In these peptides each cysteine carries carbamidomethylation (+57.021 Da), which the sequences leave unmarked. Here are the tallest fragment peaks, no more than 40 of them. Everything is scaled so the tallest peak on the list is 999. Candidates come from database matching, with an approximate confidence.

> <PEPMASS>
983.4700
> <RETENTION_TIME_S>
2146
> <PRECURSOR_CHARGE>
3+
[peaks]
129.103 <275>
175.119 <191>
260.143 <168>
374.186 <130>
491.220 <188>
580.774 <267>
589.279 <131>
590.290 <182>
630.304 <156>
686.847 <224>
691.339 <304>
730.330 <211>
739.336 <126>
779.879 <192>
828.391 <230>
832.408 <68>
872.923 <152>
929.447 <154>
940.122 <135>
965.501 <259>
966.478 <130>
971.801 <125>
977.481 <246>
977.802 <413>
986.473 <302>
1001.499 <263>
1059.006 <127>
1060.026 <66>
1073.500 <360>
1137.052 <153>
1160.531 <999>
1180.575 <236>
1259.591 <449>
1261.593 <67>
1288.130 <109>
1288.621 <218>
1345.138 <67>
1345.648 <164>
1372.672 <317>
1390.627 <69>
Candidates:
- MKNSQSGVDSGIGESVLVSSGTHTVNSDR, probability 0.90
Monoisotopic mass: 2947.3941 Da | Matched intensity: 86% | Backbone bonds with an ion: 21 of 28 | Protein: STE20-related kinase adapter protein beta (STRADB, Q9C0K7) | Residues: 301-329 | Taxon: Homo sapiens | Observed mass: 2947.388 Da | Residues the ladder does not order: M1-K2, S4-Q5, G7-V8, S10-I12, N26-D28
Fragment matches: 1160.531 [y11], 1259.591 [y12], 977.802 [precursor-NH3^3], 1073.500 [y10], 1372.672 [y13], 691.339 [y6], 986.473 [y9], 580.774 [y11^2], 1001.499 [y20^2], 977.481 [precursor-H2O^3], 1180.575 [y24^2], 828.391 [y7], 686.847 [y13^2], 1288.621 [y26^2 13C], 730.330 [b15-H2O^2], 175.119 [y1], 491.220 [y4], 590.290 [y5], 260.143 [b2], 1345.648 [y27^2 13C], 630.304 [y12^2], 929.447 [y8], 1137.052 [y23^2], 872.923 [y17^2], 589.279 [b5], 374.186 [b3], 1059.006 [y21^2], 739.336 [b15^2], 1288.130 [y26^2], 1390.627 [b14], 832.408 [b8], 1261.593 [b13], 1345.138 [y27^2]

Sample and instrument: Organism: Homo sapiens. Peptides were produced with trypsin as the protease. Fragmentation: HCD.